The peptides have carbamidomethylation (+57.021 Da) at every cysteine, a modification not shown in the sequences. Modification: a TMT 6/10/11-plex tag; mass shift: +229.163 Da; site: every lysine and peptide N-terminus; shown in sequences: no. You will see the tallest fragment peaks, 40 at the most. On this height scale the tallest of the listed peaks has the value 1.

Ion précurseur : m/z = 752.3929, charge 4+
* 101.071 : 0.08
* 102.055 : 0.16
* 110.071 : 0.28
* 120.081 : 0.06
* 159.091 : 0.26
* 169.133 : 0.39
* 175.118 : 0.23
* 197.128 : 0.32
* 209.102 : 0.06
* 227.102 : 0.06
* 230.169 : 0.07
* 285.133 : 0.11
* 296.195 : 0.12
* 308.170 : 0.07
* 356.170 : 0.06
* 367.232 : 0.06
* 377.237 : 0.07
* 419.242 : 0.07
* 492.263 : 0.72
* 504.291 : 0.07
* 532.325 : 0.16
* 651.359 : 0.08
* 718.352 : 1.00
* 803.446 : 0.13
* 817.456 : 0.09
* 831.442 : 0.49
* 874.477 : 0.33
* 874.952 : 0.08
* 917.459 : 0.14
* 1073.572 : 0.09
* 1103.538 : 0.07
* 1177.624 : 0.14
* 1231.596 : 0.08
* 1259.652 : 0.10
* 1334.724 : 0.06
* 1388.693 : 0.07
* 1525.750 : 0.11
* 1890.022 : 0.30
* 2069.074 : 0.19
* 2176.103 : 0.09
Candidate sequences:
1. FDPEIPVVAHFHEWQAGVGEIMLR | confident
Modified residues: only the fixed ones
Calculated monoisotopic mass: 3005.5425 Da
Precursor error: +0.0 ppm
Backbone bonds with an ion: 14 of 23
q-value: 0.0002
Protein: Glycogen [starch] synthase (NEMVEDRAFT_v1g164483, A7RZD4)
Residues: 159-182
Precursor neutral mass: 3005.542 Da
Stretches of unproven order: P3-E4, P6-H10, Q15-A16, V18-E20, M22-L23
Annotated peaks: 175.118 y_1; 419.242 y_3; 532.325 y_4; 817.456 y_7; 874.477 y_8; 1073.572 y_10; 1259.652 y_11; 1388.693 y_12; 1525.750 y_13; 2176.103 y_19; 377.237 b_1; 492.263 b_2; 718.352 b_4; 831.442 b_5; 1334.724 b_10; 803.446 a_5; 169.133 int PV-CO; 197.128 int PV; 209.102 int AH; 227.102 int PE; 285.133 int HF; 296.195 int PVV; 308.170 int VAH; 356.170 int AHF; 367.232 int PVVA; 504.291 int PVVAH; 651.359 int PVVAHF; 101.071 imm. Q; 102.055 imm. E; 110.071 imm. H; 120.081 imm. F; 159.091 imm. W; 230.169 tag ion

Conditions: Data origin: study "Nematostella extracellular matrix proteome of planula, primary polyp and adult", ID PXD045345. Sample species: Nematostella vectensis. The sample: material: decellularized mesoglea (extracellular matrix). The digestion used trypsin. Instrument | Q Exactive.